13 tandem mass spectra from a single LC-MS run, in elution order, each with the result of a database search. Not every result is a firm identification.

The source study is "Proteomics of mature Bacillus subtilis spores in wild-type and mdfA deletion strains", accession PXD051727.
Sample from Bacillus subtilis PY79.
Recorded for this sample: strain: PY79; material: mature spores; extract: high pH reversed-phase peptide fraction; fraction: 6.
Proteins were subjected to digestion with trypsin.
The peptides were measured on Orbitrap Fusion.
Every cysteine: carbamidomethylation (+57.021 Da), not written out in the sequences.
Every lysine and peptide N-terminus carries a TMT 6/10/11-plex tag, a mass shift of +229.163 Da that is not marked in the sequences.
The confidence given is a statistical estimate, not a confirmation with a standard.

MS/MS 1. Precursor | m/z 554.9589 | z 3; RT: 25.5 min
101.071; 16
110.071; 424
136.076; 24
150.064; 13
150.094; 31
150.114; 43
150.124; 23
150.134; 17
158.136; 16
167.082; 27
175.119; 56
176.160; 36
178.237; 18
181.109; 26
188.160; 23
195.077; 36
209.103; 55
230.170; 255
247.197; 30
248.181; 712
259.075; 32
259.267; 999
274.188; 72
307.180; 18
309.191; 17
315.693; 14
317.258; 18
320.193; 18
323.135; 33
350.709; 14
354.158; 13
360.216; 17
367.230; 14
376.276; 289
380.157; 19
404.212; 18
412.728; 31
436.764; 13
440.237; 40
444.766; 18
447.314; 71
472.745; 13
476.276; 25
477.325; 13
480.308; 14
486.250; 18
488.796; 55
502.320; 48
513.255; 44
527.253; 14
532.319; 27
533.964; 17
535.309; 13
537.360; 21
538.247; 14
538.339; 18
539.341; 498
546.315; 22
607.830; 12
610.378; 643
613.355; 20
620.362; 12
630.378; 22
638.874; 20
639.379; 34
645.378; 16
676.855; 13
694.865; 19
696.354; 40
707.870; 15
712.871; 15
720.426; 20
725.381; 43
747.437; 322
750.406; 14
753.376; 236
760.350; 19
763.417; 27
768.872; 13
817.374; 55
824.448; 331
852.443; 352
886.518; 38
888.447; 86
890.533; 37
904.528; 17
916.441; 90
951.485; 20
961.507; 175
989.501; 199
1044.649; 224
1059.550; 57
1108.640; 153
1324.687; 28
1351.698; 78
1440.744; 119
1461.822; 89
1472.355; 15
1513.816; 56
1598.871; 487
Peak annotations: y1 +K = 376.276 | y2 +Y = 539.341 | y3 +A = 610.378 | y4 +H = 747.437 | b5 = 760.350 | b6 +G = 817.374 | b7 +V = 916.441 | b8^2 +H = 527.253 | b5-CH4SO = 696.354 | b6-CH4SO = 753.376 | b7-CH4SO = 852.443 | b8-CH4SO = 989.501 | a7 = 888.447 | immonium Q = 101.071 | immonium H = 110.071 | immonium Y = 136.076 | tag ion = 230.170
Best candidate: Q(-17.03)M(+15.99)QGSGVHAYK
Estimated confidence: 0.25
Also possible: QM(+15.99)Q(-17.03)GSGVHAYK (0.25); anything else (0.50)
Observed mass: 1661.855 Da

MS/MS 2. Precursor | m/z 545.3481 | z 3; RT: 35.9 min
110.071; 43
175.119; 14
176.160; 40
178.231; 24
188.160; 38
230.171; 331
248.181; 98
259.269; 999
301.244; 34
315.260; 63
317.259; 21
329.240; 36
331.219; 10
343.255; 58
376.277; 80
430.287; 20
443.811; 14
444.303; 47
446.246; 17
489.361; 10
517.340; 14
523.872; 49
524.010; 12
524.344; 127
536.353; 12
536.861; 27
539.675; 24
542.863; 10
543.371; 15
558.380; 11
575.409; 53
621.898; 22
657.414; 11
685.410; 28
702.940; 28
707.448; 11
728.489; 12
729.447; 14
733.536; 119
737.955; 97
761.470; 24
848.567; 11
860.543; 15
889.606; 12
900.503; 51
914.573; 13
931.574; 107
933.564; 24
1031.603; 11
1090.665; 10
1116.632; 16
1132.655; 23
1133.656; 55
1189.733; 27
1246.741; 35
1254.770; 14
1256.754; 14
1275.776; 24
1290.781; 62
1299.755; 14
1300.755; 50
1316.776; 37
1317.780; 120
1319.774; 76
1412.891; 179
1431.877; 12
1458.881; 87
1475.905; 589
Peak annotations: y1 +K = 376.277 | y2 +K = 733.536 | y3 +D = 848.567 | y5 +NQ = 1090.665 | y6 +V = 1189.733 | y7 +T = 1290.781 | b1 +I = 343.255 | b2 +T = 444.303 | b3 +V = 543.371 | b4 +N = 657.414 | b6 +QD = 900.503 | a1 = 315.260 | tag ion = 230.171
Best candidate: ITVNQDKK as its M+1 isotope
Estimated confidence: 0.90
Formula: C64[13C]12H132N15[15N]3O20 | Bonds covered: 7 of 7 | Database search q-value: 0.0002 | Observed mass: 1633.022 Da (M+1 peak)

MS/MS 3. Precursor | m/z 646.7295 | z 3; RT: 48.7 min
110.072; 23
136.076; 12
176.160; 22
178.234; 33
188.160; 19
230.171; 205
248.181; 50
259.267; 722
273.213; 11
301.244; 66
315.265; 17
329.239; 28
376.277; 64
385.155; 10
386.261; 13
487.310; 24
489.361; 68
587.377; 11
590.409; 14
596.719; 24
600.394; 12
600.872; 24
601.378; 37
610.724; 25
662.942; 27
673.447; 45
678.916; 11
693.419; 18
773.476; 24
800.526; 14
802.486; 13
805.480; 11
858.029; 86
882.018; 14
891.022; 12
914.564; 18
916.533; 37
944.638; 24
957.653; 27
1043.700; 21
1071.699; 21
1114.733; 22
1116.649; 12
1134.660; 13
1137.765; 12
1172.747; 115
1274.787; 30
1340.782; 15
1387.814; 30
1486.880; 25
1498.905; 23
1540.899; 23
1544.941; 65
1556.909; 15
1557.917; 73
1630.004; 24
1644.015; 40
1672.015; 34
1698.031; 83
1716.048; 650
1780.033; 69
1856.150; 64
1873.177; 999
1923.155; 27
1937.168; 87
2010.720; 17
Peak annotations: y1 +K = 376.277 | y2 +L = 489.361 | y3 +T = 590.409 | b1 +V = 329.239 | b2 +G = 386.261 | b3 +T = 487.310 | b4 +L = 600.394 | b5 +K = 957.653 | b6 +N = 1071.699 | b7^2 +E = 600.872 | y4-CH4SO = 673.447 | y5-CH4SO = 802.486 | y6-CH4SO = 916.533 | y10-CH4SO = 1544.941 | a1 = 301.244 | a6 = 1043.700 | parent = 1937.168 | tag ion = 230.171 | b7^2 13C = 601.378
Best candidate: VGTLKNEM(+15.99)TLK as its M+1 isotope
Estimated confidence: 0.90
Formula: C77[13C]12H156N17[15N]3O24S | Bonds covered: 10 of 10 | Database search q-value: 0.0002 | Observed mass: 1937.167 Da (M+1 peak)

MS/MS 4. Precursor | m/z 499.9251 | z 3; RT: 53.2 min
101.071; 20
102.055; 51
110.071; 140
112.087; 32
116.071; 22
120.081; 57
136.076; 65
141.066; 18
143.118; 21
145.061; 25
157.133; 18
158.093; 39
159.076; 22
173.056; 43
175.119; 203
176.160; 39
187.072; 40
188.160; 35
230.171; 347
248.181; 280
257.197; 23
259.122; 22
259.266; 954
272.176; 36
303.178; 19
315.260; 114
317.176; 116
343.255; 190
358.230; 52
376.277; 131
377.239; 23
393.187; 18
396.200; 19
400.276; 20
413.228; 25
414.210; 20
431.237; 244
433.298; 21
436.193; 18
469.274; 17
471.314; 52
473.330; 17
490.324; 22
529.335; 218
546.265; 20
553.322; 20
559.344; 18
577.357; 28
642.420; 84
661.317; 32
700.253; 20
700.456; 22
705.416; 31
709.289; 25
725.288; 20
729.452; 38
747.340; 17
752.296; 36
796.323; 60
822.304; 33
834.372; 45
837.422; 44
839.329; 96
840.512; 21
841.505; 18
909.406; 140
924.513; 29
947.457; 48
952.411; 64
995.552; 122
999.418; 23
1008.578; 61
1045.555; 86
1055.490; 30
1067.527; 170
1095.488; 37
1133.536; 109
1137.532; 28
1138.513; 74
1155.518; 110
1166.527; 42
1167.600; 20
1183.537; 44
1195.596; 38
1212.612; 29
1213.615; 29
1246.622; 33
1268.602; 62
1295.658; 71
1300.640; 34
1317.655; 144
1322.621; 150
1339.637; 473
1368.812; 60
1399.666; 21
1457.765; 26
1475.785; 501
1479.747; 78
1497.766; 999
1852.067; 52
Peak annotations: y1 +R = 175.119 | y2 +Q = 303.178 | y3 +Q = 431.237 | y9 = 1155.518 | b1 +L = 343.255 | b2 +W = 529.335 | b3 +L = 642.420 | b4 +S = 729.452 | b7 +SND(+21.98) = 1067.527 | b8 +Q = 1195.596 | y1-NH3 = 158.093 | y3-H2O = 413.228 | y3-NH3 = 414.210 | y6-NH3 = 752.296 | y7-NH3 = 839.329 | y8-NH3 = 952.411 | a1 = 315.260 | a8 = 1167.600 | parent = 1497.766 | immonium Q = 101.071 | immonium R-NH3 = 112.087 | tag ion = 230.171
Best candidate: LWLSSNDQQR plus a sodium ion in place of a proton (+21.982 Da), site not determined
Estimated confidence: 0.90
Observed mass: 1496.753 Da

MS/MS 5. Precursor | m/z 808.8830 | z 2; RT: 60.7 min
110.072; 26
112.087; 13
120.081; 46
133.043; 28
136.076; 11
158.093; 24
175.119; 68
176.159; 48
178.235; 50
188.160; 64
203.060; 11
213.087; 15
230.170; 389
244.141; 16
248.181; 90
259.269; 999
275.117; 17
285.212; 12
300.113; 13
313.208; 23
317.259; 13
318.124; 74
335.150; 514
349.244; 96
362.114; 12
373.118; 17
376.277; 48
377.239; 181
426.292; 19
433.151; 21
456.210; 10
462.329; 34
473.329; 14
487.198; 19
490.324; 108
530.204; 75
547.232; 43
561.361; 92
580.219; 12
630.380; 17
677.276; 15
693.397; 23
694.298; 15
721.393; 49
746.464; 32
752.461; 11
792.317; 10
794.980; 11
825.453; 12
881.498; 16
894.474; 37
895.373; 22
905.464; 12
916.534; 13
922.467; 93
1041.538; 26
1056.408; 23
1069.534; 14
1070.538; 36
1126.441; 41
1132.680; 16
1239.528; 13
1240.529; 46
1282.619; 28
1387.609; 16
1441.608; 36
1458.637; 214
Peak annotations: y1 +R = 175.119 | y2 +C = 335.150 | y4 +PD = 547.232 | y5 +F = 694.298 | y7 +SN = 895.373 | y9 +AC = 1126.441 | y10 +L = 1239.528 | b1 +F = 377.239 | b2 +L = 490.324 | b3 +A = 561.361 | b4 +C = 721.393 | b6 +SN = 922.467 | b7 +F = 1069.534 | y1-NH3 = 158.093 | y2-NH3 = 318.124 | y3-NH3 = 433.151 | y4-NH3 = 530.204 | y5-NH3 = 677.276 | a1 = 349.244 | a2 = 462.329 | a4 = 693.397 | a6 = 894.474 | a7 = 1041.538 | int. CSN = 362.114 | int. PDC = 373.118 | immonium R-NH3 = 112.087 | immonium F = 120.081 | immonium C(cam) = 133.043 | tag ion = 230.170 | b7 13C = 1070.538 | y10 13C = 1240.529
Best candidate: FLACSNFPDCR as its M+1 isotope
Estimated confidence: 0.99
Formula: C67[13C]4H107N18[15N]O20S2 | Bonds covered: 8 of 10 | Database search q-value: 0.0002 | Observed mass: 1615.751 Da (M+1 peak)

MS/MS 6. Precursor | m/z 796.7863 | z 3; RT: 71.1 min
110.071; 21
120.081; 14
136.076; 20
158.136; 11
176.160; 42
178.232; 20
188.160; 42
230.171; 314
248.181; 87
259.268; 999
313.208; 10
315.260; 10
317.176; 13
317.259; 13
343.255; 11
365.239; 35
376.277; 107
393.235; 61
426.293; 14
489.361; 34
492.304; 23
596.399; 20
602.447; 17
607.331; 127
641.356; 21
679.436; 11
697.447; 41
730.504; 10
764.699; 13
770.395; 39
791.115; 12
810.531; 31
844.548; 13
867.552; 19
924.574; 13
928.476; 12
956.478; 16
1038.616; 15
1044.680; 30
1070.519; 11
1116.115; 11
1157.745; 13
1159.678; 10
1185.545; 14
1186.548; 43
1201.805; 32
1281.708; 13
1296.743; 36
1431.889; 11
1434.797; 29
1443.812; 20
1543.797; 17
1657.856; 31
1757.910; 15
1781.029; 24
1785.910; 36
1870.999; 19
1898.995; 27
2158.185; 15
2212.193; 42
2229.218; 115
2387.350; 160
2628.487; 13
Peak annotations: y1 +K = 376.277 | y2 +I = 489.361 | y3 +L = 602.447 | y4 +Q = 730.504 | y5 +N = 844.548 | y6 +K = 1201.805 | b1 +Y = 393.235 | b2 +V = 492.304 | b3 +D = 607.331 | b4 +Y = 770.395 | b5 +W = 956.478 | b6 +N = 1070.519 | b7 +D = 1185.545 | a1 = 365.239 | a5 = 928.476 | immonium Y = 136.076 | tag ion = 230.171 | b7 13C = 1186.548
Best candidate: YVDYWNDKNQLIK as its M+2 isotope
Estimated confidence: 0.98
Formula: C103[13C]12H175N22[15N]3O29 | Bonds covered: 12 of 12 | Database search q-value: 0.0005 | Observed mass: 2387.337 Da (M+2 peak)

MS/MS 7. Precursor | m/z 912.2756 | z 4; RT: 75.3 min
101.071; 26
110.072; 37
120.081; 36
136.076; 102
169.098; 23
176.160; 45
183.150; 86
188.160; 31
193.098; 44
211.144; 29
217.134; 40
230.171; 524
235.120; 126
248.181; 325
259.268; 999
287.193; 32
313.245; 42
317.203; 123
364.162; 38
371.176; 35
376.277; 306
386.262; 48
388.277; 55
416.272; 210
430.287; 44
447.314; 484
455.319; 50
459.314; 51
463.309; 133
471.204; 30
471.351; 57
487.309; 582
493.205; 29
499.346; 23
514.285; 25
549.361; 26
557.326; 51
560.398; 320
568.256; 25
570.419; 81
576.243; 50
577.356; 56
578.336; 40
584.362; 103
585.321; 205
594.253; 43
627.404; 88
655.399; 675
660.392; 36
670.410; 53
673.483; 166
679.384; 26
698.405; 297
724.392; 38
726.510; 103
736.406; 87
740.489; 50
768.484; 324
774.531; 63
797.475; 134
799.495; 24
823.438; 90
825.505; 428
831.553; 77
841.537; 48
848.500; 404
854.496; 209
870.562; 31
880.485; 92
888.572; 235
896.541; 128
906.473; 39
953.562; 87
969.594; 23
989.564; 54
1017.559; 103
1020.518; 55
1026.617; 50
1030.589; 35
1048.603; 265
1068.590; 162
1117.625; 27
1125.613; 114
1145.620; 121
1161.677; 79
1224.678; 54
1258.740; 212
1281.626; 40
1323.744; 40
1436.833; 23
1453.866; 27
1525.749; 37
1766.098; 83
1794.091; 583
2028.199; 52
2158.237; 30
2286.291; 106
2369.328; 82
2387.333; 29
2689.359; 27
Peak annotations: y1 +K = 376.277 | y2 +A = 447.314 | y3 +I = 560.398 | y4 +L = 673.483 | y5 +T = 774.531 | y6 +G = 831.553 | y7 +G = 888.572 | y8 +C = 1048.603 | y10 +PI = 1258.740 | b1 +S = 317.203 | b2 +V = 416.272 | b3 +A = 487.309 | b4 +P = 584.362 | b5 +A = 655.399 | b6 +L = 768.484 | b7 +G = 825.505 | b8 +A = 896.541 | b9 +G = 953.562 | b10 +N(+0.98) = 1068.590 | b11 +G = 1125.613 | b12 +V = 1224.678 | b13 +V = 1323.744 | b14 +L = 1436.833 | b15 +K = 1794.091 | b17 +PH = 2028.199 | b19 +EE = 2286.291 | b20 +T = 2387.333 | y2-NH3 = 430.287 | y7-H2O = 870.562 | y8-H2O = 1030.589 | y12-NH3^2 = 736.406 | b20-H2O = 2369.328 | a2 = 388.277 | a3 = 459.314 | a5 = 627.404 | a6 = 740.489 | a15 = 1766.098 | int. AP = 169.098 | int. PI-CO = 183.150 | int. PI = 211.144 | int. PH = 235.120 | int. PHE = 364.162 | int. PIC = 371.176 | int. KP = 455.319 | int. LK = 471.351 | int. PHEE = 493.205 | int. VLK = 570.419 | int. PHEET = 594.253 | immonium H = 110.072 | tag ion = 230.171
Best candidate: SVAPALGAGN(+0.98)GVVLKPHEETPICGGTLIAK as its M+1 isotope
Estimated confidence: 0.90
Formula: C154[13C]12H277N38[15N]3O47S | Bonds covered: 26 of 29 | Observed mass: 3645.073 Da (M+1 peak)

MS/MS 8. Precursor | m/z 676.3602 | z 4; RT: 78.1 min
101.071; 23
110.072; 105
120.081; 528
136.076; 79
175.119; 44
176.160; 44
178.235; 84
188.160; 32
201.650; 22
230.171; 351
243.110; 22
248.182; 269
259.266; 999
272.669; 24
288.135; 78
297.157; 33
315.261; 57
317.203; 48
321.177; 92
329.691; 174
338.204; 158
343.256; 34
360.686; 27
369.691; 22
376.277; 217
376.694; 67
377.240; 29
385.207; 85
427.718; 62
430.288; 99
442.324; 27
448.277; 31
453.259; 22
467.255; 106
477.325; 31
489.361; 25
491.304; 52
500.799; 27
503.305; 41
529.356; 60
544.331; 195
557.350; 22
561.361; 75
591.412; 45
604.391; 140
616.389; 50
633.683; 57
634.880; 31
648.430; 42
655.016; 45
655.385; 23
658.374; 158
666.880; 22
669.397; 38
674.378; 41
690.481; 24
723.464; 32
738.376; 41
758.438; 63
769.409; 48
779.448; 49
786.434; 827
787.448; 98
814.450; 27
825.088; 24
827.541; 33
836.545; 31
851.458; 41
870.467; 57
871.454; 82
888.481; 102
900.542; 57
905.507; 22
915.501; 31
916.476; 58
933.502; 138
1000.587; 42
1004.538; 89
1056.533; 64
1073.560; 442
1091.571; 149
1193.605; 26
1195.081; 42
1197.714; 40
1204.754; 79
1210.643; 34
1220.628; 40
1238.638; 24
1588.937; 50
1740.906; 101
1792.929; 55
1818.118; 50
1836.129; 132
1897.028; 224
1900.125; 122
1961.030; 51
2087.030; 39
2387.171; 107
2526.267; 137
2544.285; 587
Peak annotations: no assignments
Best candidate: none found
Observed mass: 2701.412 Da

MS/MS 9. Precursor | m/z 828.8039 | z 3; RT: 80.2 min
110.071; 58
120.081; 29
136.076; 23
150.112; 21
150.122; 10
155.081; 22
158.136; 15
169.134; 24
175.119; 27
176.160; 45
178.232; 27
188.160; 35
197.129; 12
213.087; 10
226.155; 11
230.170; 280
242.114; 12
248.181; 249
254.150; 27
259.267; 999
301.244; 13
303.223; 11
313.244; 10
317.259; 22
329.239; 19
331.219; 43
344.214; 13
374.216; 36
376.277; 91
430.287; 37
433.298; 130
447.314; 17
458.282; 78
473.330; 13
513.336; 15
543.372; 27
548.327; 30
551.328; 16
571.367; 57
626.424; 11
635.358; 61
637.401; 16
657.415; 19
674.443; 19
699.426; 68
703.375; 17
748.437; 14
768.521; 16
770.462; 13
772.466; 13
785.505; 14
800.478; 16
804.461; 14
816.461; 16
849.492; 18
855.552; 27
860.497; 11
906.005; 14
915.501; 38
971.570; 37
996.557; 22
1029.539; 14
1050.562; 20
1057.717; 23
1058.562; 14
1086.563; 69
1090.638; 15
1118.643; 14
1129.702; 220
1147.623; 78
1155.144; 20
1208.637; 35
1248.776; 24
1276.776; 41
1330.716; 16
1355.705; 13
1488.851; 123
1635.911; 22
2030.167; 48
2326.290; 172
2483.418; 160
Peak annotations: y1 +K = 376.277 | y2 +G = 433.298 | y3 +N(+0.98) = 548.327 | y4 +S = 635.358 | y5 +I = 748.437 | y6 +T = 849.492 | y7 +F = 996.557 | y9 +PD = 1208.637 | y10 +F = 1355.705 | b1 +T = 331.219 | b2 +V = 430.287 | b3 +L = 543.372 | b4 +N = 657.415 | b6 +KD = 1129.702 | b7 +F = 1276.776 | b9 +PD = 1488.851 | b10 +F = 1635.911 | a1 = 303.223 | a7 = 1248.776 | immonium F = 120.081 | tag ion = 230.170
Best candidate: TVLNKDFPDFTISN(+0.98)GK
Estimated confidence: 0.99
Formula: C105[13C]12H185N22[15N]3O33 | Bonds covered: 13 of 15 | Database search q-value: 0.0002 | Observed mass: 2483.390 Da

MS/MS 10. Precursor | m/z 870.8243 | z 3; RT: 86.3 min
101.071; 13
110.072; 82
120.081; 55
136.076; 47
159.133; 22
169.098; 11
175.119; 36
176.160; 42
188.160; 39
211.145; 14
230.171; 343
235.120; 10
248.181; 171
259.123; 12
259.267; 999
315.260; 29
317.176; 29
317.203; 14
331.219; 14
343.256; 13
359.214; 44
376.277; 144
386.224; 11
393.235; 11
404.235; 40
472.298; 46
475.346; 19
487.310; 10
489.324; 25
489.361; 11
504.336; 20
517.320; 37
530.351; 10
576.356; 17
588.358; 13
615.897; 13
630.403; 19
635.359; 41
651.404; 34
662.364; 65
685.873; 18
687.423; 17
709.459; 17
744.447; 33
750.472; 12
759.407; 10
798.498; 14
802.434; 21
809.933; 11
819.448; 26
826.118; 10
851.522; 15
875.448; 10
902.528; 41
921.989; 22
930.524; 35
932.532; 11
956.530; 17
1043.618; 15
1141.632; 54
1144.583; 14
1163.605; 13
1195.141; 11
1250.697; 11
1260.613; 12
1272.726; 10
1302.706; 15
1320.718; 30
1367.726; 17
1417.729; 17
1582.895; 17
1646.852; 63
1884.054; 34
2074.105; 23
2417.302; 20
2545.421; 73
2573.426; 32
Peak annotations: y1 +K = 376.277 | y2 +Q = 504.336 | y3 +F = 651.404 | y4 +V = 750.472 | y5 +T = 851.522 | b1 +Y = 393.235 | b5 = 1141.632 | b7^2 +QT = 685.873 | b8^2 +F = 759.407 | b9 +E = 1646.852 | y2-NH3 = 487.310 | b11-H2O^2 = 921.989 | immonium Q = 101.071 | immonium F = 120.081 | immonium Y = 136.076 | tag ion = 230.171
Best candidate: YFEKN(+0.98)QTFELTVFQK
Estimated confidence: 0.95
Formula: C115[13C]12H191N22[15N]3O33 | Bonds covered: 10 of 14 | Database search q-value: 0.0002 | Observed mass: 2609.451 Da

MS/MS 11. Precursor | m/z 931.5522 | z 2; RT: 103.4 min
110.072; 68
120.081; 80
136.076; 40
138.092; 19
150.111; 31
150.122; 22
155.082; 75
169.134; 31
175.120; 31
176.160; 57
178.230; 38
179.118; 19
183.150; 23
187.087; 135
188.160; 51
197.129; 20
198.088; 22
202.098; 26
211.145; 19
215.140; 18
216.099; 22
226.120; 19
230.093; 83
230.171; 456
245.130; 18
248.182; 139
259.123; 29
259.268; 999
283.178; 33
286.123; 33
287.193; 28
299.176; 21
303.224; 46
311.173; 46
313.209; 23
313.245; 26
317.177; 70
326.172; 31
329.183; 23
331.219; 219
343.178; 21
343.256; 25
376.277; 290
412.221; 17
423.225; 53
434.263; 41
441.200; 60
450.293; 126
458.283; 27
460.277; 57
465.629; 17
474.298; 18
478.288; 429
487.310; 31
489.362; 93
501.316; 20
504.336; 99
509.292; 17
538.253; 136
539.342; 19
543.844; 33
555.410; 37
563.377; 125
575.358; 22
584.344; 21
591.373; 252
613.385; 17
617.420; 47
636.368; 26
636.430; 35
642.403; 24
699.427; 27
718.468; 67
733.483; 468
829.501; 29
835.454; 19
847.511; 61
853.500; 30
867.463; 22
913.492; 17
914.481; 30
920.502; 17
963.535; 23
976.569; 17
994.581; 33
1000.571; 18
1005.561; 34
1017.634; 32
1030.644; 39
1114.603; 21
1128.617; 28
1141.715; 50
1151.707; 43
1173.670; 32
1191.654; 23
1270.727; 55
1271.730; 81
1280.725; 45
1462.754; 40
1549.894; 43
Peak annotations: y1 +K = 376.277 | y2 +L = 489.362 | y3 +F = 636.430 | y4 +P = 733.483 | y6 +DD = 963.535 | y8 +PL = 1173.670 | y9 +P = 1270.727 | b1 +T = 331.219 | b2 +F = 478.288 | b3 +L = 591.373 | b8 = 1128.617 | b2-H2O = 460.277 | a1 = 303.224 | a2 = 450.293 | a3 = 563.377 | int. PLD = 326.172 | int. PPLD = 423.225 | int. PLDD = 441.200 | int. PPLDD = 538.253 | immonium F = 120.081 | tag ion = 230.171 | y9 13C = 1271.730
Best candidate: TFLPPLDDPFLK as its M+1 isotope
Estimated confidence: 0.99
Formula: C85[13C]8H143N15[15N]2O22 | Bonds covered: 9 of 11 | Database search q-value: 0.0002 | Observed mass: 1861.090 Da (M+1 peak)

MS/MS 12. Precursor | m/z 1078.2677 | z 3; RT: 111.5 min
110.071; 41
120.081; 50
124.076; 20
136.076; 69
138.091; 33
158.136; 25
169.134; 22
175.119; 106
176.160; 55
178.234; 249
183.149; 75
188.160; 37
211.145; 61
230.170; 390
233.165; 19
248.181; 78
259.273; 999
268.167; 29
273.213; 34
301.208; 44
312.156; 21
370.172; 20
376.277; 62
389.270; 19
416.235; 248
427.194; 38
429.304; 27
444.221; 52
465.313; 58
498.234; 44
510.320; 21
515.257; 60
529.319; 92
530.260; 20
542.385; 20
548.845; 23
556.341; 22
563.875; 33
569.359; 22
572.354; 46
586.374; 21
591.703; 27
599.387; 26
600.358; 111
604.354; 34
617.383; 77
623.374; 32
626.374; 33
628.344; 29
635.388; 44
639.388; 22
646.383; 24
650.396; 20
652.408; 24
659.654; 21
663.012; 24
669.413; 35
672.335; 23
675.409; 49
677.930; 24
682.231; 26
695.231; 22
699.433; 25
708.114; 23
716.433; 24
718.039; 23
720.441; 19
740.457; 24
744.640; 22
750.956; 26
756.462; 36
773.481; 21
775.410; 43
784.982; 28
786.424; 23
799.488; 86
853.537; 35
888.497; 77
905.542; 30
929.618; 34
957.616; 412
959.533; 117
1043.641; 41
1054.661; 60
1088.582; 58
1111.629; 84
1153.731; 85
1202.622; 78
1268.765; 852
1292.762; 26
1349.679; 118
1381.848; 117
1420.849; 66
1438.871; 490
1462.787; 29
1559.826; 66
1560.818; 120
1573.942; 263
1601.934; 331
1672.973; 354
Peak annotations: y1 +R = 175.119 | y4 +GPD = 444.221 | y5 +A = 515.257 | y6 +I = 628.344 | y7 +F = 775.410 | y8 +L = 888.497 | y9 +A = 959.533 | y10 +E = 1088.582 | y11 +N = 1202.622 | y12 +F = 1349.679 | y14 +PL = 1559.826 | b1 +A = 301.208 | b2 +D = 416.235 | b3 +L = 529.319 | b4 +A = 600.358 | b5 +K = 957.616 | b6 +P = 1054.661 | b7 +V = 1153.731 | b8 +D = 1268.765 | b9 +L = 1381.848 | b10 +G = 1438.871 | b11 +Y = 1601.934 | b12 +A = 1672.973 | y3-NH3 = 370.172 | y4-NH3 = 427.194 | y5-NH3 = 498.234 | b8-NH3^2 = 626.374 | b10-H2O = 1420.849 | a1 = 273.213 | a5 = 929.618 | a11 = 1573.942 | int. PL-CO = 183.149 | int. PL = 211.145 | int. PVD = 312.156 | int. AK = 429.304 | int. LAK = 542.385 | int. KPVD = 669.413 | int. PLFNEA = 672.335 | immonium F = 120.081 | immonium Y = 136.076 | tag ion = 230.170 | y14 13C = 1560.818
Best candidate: ADLAKPVDLGYAPLFNEALFIAGPDR as its M+1 isotope
Estimated confidence: 0.99
Formula: C145[13C]8H237N33[15N]2O41 | Bonds covered: 22 of 25 | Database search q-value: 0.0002 | Observed mass: 3231.781 Da (M+1 peak)

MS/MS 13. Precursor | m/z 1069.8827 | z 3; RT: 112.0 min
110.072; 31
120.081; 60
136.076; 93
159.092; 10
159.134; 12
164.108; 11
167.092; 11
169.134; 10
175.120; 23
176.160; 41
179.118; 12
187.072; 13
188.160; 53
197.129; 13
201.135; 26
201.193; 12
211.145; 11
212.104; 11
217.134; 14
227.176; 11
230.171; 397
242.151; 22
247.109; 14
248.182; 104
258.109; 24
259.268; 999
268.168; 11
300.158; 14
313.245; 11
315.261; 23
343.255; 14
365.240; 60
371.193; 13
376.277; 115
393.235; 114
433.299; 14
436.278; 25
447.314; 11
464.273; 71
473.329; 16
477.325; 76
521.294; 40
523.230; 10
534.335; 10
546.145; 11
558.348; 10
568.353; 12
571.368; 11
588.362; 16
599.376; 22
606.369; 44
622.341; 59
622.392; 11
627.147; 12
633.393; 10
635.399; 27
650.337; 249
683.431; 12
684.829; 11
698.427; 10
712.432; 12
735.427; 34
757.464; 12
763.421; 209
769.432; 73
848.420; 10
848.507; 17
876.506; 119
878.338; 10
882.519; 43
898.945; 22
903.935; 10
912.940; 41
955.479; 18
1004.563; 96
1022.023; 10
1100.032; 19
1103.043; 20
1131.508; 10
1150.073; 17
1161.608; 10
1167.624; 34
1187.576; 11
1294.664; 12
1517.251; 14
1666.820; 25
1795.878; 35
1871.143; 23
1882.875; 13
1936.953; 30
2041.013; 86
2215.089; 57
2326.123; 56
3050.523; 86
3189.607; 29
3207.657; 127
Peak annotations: y1 +K = 376.277 | y2 +T = 477.325 | y3 +E = 606.369 | y4 +Y = 769.432 | y5 +L = 882.519 | y13^2 = 898.945 | y15 +PF = 2041.013 | b1 +Y = 393.235 | b2 +A = 464.273 | b3 +G = 521.294 | b4 +E = 650.337 | b5 +L = 763.421 | b6 +I = 876.506 | b7 +Q = 1004.563 | b8 +Y = 1167.624 | b15 = 1936.953 | b18 +FNQ = 2326.123 | y3-H2O = 588.362 | a1 = 365.240 | a2 = 436.278 | a4 = 622.341 | a5 = 735.427 | a6 = 848.507 | parent = 3207.657 | int. AGE = 258.109 | int. GEL = 300.158 | int. AGEL = 371.193 | immonium F = 120.081 | immonium Y = 136.076 | tag ion = 230.171
Best candidate: YAGELIQYPFSSSELFNQLYETK and a sodium ion in place of a proton (+21.982 Da), position not fixed by the fragments
Estimated confidence: 0.90
Observed mass: 3206.626 Da